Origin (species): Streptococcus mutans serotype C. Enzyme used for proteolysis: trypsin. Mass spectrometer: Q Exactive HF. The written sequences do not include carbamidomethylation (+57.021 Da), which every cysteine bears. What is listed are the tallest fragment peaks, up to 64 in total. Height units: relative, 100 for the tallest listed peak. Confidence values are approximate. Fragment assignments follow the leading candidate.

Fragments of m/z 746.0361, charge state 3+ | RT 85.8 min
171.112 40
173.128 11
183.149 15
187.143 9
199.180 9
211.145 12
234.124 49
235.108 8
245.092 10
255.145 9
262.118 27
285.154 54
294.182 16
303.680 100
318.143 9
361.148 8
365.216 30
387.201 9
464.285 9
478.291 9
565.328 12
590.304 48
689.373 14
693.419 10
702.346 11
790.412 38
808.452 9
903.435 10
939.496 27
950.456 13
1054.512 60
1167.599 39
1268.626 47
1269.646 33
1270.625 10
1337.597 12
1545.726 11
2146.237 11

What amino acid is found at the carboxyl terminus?
Lysine (K)

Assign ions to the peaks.
y9 (1054.512), b3 (285.154), internal NF-CO (234.124), b6 (590.304), y11 (1268.626), b2 (171.112), y10 (1167.599), y3 (365.216), internal NF (262.118), y8 (939.496), y2 (294.182), y5 (565.328), y13 (1545.726), y6 (693.419), y7 (808.452), y4 (464.285)

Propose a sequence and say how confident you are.
GINFASTNYTIDMDKTVAFK
Estimated probability: 99%

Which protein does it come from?
Dihydrolipoyl dehydrogenase (lpdA, A0AAX1K1Q3), residues 190 to 209.

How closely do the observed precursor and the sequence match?
The m/z should be 746.0367 in theory, so the error is -0.8 ppm.